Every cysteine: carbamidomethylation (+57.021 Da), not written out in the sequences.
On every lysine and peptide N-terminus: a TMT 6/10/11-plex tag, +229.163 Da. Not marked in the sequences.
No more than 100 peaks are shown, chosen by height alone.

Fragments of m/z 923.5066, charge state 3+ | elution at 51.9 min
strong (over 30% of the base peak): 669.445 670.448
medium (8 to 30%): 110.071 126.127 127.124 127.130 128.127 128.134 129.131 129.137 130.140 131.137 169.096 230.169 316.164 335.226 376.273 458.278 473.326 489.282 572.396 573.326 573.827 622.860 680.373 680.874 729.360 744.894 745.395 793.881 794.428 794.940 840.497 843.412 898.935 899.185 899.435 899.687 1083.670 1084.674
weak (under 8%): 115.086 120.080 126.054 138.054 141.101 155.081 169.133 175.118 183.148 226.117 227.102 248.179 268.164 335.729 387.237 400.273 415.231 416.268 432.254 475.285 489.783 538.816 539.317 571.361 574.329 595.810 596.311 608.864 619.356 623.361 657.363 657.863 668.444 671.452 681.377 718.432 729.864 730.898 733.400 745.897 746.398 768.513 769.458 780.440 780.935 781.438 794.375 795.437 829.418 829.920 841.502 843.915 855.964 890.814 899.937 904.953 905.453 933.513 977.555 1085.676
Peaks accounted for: 110.071 is immonium H, 120.080 is immonium F, 126.127 is tag reporter, 127.124 is tag reporter, 127.130 is tag reporter, 128.127 is tag reporter, 128.134 is tag reporter, 129.131 is tag reporter, 129.137 is tag reporter, 130.140 is tag reporter, 131.137 is tag reporter, 141.101 is PA-CO internal, 169.096 is PA internal, 230.169 is cleaved tag, 268.164 is VPA internal, 316.164 is PAF internal, 335.226 is y4²⁺, 335.729 is y4²⁺ M+1, 376.273 is y1, 415.231 is VPAF internal, 458.278 is b2, 489.282 is b7²⁺, 489.783 is b7²⁺ M+1, 538.816 is b8²⁺, 539.317 is b8²⁺ M+1, 571.361 is b3, 572.396 is y3, 573.326 is b9-H3PO4²⁺, 573.827 is b9-H3PO4²⁺ M+1, 574.329 is b9-H3PO4²⁺ M+2, 622.860 is b10-H3PO4²⁺, 623.361 is b10-H3PO4²⁺ M+1, 669.445 is y4, 670.448 is y4 M+1, 671.452 is y4 M+2, 680.373 is b11-H3PO4²⁺, 680.874 is b11-H3PO4²⁺ M+1, 681.377 is b11-H3PO4²⁺ M+2, 729.360 is b11²⁺, 729.864 is b11²⁺ M+1, 744.894 is b12-H3PO4²⁺, 745.395 is b12-H3PO4²⁺ M+1, 745.897 is b12-H3PO4²⁺ M+2, 746.398 is b12-H3PO4²⁺ M+3, 768.513 is y5, 769.458 is b5, 793.881 is b12²⁺, 794.428 is b13-H3PO4²⁺, 840.497 is b6, 841.502 is b6 M+1, 843.412 is b13²⁺, 843.915 is b13²⁺ M+1, 977.555 is b7, 1083.670 is y8, 1084.674 is y8 M+1, 1085.676 is y8 M+2
Candidates:
1. LDIPTAHVS(ph)VDEVPAFVPPVK [very high]
Share of listed intensity explained: 71%
Backbone bonds with an ion: 13 of 20
Order not shown by the fragments: L1-D2, P4-T5, S9-D11, P14-F16, P19-V20

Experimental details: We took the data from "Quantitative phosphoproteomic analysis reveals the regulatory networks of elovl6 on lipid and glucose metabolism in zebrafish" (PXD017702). The sample was sourced from Danio rerio. Sample conditions: material: liver; extract: IMAC phosphopeptide enrichment; tmt mix: wild type and elovl6 knockout livers. The sample was digested using trypsin. Setup: Q Exactive Plus, HCD.